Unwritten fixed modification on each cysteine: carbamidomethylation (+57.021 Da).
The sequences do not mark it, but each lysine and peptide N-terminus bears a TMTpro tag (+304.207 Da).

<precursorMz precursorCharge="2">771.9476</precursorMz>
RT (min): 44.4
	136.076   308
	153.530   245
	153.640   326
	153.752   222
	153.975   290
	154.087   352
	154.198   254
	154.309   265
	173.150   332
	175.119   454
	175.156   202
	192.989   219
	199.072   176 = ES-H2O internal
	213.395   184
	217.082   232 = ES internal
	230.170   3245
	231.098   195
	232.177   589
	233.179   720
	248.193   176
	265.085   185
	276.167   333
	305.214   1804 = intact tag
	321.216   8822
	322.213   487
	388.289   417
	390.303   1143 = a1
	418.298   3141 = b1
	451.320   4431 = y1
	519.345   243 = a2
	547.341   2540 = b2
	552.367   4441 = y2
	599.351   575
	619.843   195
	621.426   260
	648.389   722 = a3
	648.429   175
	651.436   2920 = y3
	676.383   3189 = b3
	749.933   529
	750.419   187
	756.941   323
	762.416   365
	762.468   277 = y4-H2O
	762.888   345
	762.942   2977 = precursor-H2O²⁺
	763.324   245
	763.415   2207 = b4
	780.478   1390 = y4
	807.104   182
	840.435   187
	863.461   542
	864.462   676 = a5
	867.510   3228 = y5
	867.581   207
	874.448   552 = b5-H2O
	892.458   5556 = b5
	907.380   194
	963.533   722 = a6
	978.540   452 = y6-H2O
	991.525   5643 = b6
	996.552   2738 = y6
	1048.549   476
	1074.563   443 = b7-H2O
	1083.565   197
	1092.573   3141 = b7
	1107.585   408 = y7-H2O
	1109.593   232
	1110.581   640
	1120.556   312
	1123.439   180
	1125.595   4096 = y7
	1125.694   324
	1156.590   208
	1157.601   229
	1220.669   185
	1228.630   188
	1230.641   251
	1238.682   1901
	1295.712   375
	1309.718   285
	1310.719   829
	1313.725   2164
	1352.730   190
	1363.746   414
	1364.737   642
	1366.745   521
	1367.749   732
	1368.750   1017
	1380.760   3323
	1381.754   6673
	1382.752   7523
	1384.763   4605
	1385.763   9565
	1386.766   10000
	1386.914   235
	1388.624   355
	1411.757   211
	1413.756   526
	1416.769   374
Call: LEESEVTK
Certainty: 99%
PTMs: only the fixed ones
Chemical formula: C55[13C]14H117N11[15N]4O23
Theoretical neutral mass: 1541.8798 Da
Matched intensity: 43%
Bond coverage: 7 of 7
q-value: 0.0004
Protein match: Protein piccolo (Pclo, Q9QYX7)
Protein's organism: Mus musculus
Residues the ladder does not order: none

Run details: Sample: Mus musculus. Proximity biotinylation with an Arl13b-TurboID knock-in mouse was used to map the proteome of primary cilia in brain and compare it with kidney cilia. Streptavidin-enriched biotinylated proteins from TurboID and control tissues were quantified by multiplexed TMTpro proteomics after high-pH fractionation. The sample: extract: streptavidin-enriched biotinylated proteins; fraction: fraction 1. Proteolytic enzyme: trypsin. Note that fragmentation was by HCD.